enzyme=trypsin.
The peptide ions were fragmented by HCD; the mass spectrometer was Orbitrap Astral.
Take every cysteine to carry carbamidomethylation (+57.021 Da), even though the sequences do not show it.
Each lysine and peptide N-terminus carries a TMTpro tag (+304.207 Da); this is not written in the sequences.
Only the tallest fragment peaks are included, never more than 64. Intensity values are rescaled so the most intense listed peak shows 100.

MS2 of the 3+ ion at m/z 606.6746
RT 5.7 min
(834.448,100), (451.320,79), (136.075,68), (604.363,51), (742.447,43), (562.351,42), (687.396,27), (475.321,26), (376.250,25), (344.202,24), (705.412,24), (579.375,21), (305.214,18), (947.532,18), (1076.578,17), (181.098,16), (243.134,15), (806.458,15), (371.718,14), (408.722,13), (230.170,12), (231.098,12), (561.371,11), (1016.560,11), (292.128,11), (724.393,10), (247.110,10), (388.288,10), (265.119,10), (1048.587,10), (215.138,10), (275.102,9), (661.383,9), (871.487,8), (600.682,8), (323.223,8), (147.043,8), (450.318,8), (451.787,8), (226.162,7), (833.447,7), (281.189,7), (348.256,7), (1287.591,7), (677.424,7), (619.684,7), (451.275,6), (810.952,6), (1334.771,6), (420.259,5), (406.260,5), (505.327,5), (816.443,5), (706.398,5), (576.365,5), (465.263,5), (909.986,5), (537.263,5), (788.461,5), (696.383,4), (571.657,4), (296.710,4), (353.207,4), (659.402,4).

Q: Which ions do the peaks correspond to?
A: 834.448 is b5+; 451.320 is y1+; 136.075 is immonium Y; 604.363 is b3+; 742.447 is y3+; 562.351 is y2-NH3+; 687.396 is b4-H2O+; 475.321 is b2+; 376.250 is b1+; 705.412 is b4+; 579.375 is y2+; 305.214 is whole tag; 947.532 is b6+; 1076.578 is b7+; 243.134 is EL internal; 806.458 is a5+; 371.718 is y3++; 231.098 is ET internal; 561.371 is y2-H2O+; 292.128 is YQ internal; 1048.587 is a7+; 215.138 is EL-CO internal; 871.487 is y4+; 600.682 is p-H2O+++; 226.162 is y1++; 348.256 is a1+; 816.443 is b5-H2O+; 576.365 is a3+

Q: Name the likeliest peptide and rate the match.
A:
1. AVETELEYQK (confidence 99%)